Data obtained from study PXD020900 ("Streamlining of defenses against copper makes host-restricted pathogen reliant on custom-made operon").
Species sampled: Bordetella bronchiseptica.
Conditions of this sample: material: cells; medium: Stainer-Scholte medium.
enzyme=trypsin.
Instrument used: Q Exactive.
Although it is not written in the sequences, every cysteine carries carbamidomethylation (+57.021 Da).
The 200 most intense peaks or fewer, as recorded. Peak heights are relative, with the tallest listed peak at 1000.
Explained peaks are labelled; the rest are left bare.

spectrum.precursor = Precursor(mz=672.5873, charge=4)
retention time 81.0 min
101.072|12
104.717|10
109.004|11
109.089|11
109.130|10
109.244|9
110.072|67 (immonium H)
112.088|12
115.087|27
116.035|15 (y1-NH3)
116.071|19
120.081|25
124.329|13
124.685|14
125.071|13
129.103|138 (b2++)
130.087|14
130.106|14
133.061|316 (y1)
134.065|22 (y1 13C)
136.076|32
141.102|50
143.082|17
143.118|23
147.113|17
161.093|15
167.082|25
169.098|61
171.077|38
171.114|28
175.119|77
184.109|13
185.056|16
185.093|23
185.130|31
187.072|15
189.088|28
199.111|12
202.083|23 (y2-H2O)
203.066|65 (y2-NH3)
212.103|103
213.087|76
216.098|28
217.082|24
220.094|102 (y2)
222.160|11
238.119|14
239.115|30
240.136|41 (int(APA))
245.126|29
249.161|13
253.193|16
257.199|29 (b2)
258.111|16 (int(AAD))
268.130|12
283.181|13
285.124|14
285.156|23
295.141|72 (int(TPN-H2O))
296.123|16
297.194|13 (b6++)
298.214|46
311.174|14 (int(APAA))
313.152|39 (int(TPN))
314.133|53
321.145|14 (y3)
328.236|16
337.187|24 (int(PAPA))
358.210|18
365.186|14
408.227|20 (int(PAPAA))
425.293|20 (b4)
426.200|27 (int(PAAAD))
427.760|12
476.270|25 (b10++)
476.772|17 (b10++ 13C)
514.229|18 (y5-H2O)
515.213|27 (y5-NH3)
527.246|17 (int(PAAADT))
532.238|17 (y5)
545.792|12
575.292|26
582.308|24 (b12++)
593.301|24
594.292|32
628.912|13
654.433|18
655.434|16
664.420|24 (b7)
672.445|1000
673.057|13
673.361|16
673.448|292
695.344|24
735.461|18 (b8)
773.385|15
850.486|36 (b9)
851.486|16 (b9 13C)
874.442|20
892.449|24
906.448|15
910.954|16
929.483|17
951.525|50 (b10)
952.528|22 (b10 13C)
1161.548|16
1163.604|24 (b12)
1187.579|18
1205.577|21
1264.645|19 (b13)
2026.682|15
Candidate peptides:
1. KKPAPAAADTPDTPGTVHTPTTPNTSN (0.99)
Chemical formula: C114H183N33O42; Calculated mass: 2686.3198 Da; Precursor mass error: +0.1 ppm; Intensity explained: 32%; Bonds covered: 13 of 26; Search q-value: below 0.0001; Protein: Transposase and inactivated derivatives (BB4839, A0A0H3M0H0); Protein positions: 228-254; Species: Bordetella bronchiseptica; Measured neutral mass: 2686.320 Da